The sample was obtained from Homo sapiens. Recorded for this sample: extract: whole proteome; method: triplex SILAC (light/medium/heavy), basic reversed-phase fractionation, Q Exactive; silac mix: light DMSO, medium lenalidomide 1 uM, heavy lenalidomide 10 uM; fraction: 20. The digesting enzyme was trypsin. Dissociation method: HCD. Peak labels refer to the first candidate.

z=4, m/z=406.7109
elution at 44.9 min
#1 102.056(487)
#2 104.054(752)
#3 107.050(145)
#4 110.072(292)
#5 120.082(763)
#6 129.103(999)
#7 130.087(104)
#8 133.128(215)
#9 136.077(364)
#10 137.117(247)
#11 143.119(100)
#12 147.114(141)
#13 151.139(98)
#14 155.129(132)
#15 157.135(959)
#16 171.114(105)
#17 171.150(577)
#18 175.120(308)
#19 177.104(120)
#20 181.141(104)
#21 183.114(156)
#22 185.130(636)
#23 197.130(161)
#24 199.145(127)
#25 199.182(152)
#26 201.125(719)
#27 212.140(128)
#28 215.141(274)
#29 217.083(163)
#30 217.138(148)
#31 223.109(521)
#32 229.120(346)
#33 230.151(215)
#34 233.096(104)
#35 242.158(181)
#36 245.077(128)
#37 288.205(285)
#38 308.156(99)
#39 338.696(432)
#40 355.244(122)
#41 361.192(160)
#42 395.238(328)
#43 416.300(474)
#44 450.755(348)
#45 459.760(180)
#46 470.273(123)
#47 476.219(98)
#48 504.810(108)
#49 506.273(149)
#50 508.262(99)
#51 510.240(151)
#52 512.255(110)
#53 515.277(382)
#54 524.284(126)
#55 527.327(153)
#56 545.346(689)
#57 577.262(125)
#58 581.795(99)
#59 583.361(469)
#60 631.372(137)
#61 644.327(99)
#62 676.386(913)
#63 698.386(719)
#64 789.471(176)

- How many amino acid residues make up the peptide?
  13 amino acid residues.

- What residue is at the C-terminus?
  Residue: arginine (R).

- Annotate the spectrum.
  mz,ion
175.120,y1 +R
288.205,y2 +L
416.300,y3 +K
545.346,y4 +E
676.386,y5 +M
338.696,y5^2
789.471,y6 +I
395.238,y6^2
459.760,y7^2 +E
524.284,y8^2 +E
581.795,y9^2 +D
508.262,y12^3 +KMT
230.151,b2 +TK
361.192,b3 +M
450.755,y7-18^2
515.277,y8-18^2
212.140,b2-18
223.109,b4-17^2
476.219,int. KMTD
102.056,E immonium
104.054,M immonium

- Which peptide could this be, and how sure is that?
  TKMTDEEIMEKLR (confidence 99%)

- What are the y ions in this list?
  y1, y2, y3, y4, y5, y6, y7, y8, y9 and y12.

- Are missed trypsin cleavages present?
  2, C-terminal to K2 and K11.

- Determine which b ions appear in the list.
  b2 and b3.

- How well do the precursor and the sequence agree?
  A theoretical m/z of 406.7075 puts the error at +8.4 ppm.